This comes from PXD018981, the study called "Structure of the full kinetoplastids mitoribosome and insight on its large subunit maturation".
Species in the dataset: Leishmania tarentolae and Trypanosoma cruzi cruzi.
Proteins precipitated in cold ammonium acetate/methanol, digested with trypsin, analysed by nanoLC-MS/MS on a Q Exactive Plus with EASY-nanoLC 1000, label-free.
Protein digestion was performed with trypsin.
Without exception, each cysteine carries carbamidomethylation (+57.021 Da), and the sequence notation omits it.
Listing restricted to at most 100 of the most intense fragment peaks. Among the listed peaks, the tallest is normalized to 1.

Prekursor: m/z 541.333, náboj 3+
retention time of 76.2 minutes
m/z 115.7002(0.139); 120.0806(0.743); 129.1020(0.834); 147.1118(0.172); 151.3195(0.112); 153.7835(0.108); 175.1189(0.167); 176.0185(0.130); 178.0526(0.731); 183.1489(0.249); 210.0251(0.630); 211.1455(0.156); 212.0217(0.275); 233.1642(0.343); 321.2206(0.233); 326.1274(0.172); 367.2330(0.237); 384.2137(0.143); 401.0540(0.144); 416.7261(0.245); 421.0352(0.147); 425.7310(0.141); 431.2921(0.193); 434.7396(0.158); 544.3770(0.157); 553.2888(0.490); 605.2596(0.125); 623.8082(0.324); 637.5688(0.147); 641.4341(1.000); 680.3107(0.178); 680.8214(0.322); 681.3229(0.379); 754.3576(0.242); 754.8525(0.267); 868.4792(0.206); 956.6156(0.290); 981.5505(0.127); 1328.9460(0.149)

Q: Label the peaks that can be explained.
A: y1 (147.1118), y4 (431.2921), y5 (544.3770), y6 (641.4341), y6^2 (321.2206), y9 (956.6156), b5 (553.2888), b7^2 (384.2137), b8 (868.4792), b8^2 (434.7396), b9 (981.5505), y1-H2O (129.1020), b2-NH3 (211.1455), b8-H2O^2 (425.7310), int. GMH (326.1274), int. PIGV (367.2330)

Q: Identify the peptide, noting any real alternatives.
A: {"KVGMHITTIPIGVKK": "confident"}

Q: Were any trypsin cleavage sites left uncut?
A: 2 found, after K1 and K14.

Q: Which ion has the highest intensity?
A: The peak at m/z 641.4341 belongs to y6, i.e. the last 6 residues (PIGVKK), charge 1+.

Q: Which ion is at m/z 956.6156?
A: m/z 956.6156 is identified as y9, representing the last 9 residues (TTIPIGVKK), charge 1+.

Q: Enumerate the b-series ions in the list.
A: b5, b7, b8 and b9.